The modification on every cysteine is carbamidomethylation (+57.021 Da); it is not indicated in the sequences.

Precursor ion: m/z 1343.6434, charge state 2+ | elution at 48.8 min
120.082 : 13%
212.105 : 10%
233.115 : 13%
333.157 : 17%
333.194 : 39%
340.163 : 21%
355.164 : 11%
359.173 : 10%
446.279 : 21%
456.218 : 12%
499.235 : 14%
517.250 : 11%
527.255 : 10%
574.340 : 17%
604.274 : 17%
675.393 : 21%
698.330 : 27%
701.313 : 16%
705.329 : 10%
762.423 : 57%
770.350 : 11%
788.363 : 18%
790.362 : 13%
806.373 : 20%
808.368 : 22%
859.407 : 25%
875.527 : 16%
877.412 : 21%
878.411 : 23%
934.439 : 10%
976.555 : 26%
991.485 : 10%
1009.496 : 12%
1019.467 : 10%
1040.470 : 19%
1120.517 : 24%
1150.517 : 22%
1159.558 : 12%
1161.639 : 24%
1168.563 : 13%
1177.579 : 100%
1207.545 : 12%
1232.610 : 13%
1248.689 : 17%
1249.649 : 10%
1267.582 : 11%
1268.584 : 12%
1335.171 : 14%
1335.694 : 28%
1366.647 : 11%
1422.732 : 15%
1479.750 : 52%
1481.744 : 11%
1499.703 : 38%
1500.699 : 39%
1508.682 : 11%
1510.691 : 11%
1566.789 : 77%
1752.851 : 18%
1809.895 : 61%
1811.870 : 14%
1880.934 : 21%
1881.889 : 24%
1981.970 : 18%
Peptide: FGQPSSTTAGWSGSSSGQTLSTQLWK
ID confidence: 99%
Modified residues: none
Error: +1.9 ppm
Source protein: Stromal membrane-associated protein 1 (SMAP1, Q8IYB5)
Precursor neutral mass: 2685.272 Da
Order not fixed by the main ion series: F1-Q3, P4-S5, G17-Q18, T19-L20, W25-K26
Identified fragments: y2 (333.19); y3 (446.28); y4 (574.34); y5 (675.39); y6 (762.42); y8 (976.56); y10 (1161.64); y12 (1335.69); y13 (1422.73); y14 (1479.75); y15 (1566.79); y16 (1752.85); y17 (1809.90); y18 (1880.93); y19 (1981.97); y19(2+) (991.49); y23(2+) (1177.58); b3 (333.16); b5 (517.25); b6 (604.27); b7 (705.33); b8 (806.37); b9 (877.41); b10 (934.44); b11 (1120.52); b12 (1207.55); y23-H2O(2+) (1168.56); y24-H2O(2+) (1232.61); b5-H2O (499.24); b8-H2O (788.36); b9-H2O (859.41); immonium F (120.08); b9 M+1 (878.41)

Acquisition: In terms of species, the sample is from Homo sapiens. Fragmentation by HCD.